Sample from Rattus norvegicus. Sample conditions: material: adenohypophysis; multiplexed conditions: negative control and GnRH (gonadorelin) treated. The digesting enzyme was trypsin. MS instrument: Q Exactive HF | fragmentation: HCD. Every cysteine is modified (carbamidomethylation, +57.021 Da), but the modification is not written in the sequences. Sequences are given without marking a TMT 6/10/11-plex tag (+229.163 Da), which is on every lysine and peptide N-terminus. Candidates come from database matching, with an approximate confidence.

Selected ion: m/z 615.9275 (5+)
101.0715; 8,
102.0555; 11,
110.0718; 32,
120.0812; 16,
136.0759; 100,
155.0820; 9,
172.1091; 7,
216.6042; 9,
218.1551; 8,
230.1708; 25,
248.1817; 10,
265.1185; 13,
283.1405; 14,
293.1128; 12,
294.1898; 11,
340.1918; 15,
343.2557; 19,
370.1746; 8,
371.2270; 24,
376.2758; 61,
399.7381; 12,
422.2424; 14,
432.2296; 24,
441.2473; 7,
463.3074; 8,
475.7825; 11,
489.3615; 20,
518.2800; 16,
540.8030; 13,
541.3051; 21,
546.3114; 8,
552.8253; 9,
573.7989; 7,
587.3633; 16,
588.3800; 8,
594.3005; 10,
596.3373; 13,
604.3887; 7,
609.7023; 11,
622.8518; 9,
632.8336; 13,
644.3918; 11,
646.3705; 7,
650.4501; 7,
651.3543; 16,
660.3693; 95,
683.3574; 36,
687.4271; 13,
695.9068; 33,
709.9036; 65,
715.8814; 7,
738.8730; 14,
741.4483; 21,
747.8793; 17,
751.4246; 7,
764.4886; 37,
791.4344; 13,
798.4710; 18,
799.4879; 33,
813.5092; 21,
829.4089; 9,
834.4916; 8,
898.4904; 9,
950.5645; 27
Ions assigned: y1 +K (376.2758), y2 +I (489.3615), y3 +D (604.3887), y4 +M(+15.99) (751.4246), y5 +F (898.4904), y6^2+ +H (518.2800), y8^2+ +TQ (632.8336), y9^2+ +T (683.3574), y10^2+ +E (747.8793), y11^2+ +Y (829.4089), b1 +L (343.2557), b6 (813.5092), b7 +H (950.5645), b7^2+ (475.7825), b9^2+ +PG (552.8253), b10^2+ +S (596.3373), b12^2+ +AG (660.3693), b13^2+ +V (709.9036), b14^2+ +Y (791.4344), y3-NH3 (587.3633), y4-CH4SO (687.4271), y5-CH4SO (834.4916), y7-NH3^2+ (573.7989), y9-CH4SO^2+ (651.3543), y10-CH4SO^2+ (715.8814), y10-H2O^2+ (738.8730), b11-H2O^2+ (622.8518), internal PG (155.0820), internal YE-CO (265.1185), internal YE (293.1128), internal PGSAG (370.1746), immonium Q (101.0715), immonium E (102.0555), immonium H (110.0718), immonium F (120.0812), immonium Y (136.0759), tag ion (230.1708)
Likeliest peptide: LVSGVQHPGSAGVYETTQHFM(+15.99)DIK
How sure: 99%
Next best: none close
Mods: oxidation on M21 | Chemical formula: C131[13C]8H217N33[15N]2O41S | From protein: Protein ERGIC-53 (Lman1, Q62902) | Location: 424-447 | Species: Rattus norvegicus
Probable co-eluting peptide: IPPLNPGQGPGPNK [z=3] - y4 (644.3918), b4 (650.4501), y5 (741.4483), b5 (764.4886), y6 (798.4710)